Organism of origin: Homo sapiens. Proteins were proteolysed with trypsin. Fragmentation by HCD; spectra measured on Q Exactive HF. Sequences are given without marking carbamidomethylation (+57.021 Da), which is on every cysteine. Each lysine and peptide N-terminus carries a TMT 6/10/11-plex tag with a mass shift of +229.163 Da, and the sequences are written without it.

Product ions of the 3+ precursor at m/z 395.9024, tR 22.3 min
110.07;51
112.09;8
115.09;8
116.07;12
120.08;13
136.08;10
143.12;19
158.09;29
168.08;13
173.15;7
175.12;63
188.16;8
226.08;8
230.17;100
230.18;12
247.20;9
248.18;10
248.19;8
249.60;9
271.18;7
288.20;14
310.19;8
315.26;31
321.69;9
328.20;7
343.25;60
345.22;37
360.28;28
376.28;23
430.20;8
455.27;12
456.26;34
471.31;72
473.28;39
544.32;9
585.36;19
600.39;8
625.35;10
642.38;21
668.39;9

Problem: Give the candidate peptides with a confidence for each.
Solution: IQNGAQGIR, probability 99%

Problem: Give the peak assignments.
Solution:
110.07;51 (?)
112.09;8 (immonium R-NH3)
115.09;8 (?)
116.07;12 (?)
120.08;13 (?)
136.08;10 (?)
143.12;19 (?)
158.09;29 (y1-NH3)
168.08;13 (?)
173.15;7 (?)
175.12;63 (y1)
188.16;8 (?)
226.08;8 (?)
230.17;100 (whole tag)
230.18;12 (?)
247.20;9 (?)
248.18;10 (?)
248.19;8 (?)
249.60;9 (?)
271.18;7 (y2-NH3)
288.20;14 (y2)
310.19;8 (?)
315.26;31 (a1)
321.69;9 (?)
328.20;7 (y3-NH3)
343.25;60 (b1)
345.22;37 (y3)
360.28;28 (?)
376.28;23 (?)
430.20;8 (?)
455.27;12 (y4-H2O)
456.26;34 (y4-NH3)
471.31;72 (b2)
473.28;39 (y4)
544.32;9 (y5)
585.36;19 (b3)
600.39;8 (?)
625.35;10 (b4-NH3)
642.38;21 (b4)
668.39;9 (?)

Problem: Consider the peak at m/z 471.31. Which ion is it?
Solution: The identity of the m/z 471.31 peak is b2: the first 2 residues (IQ), charge 1+.

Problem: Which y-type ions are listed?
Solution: y1, y2, y3, y4 and y5.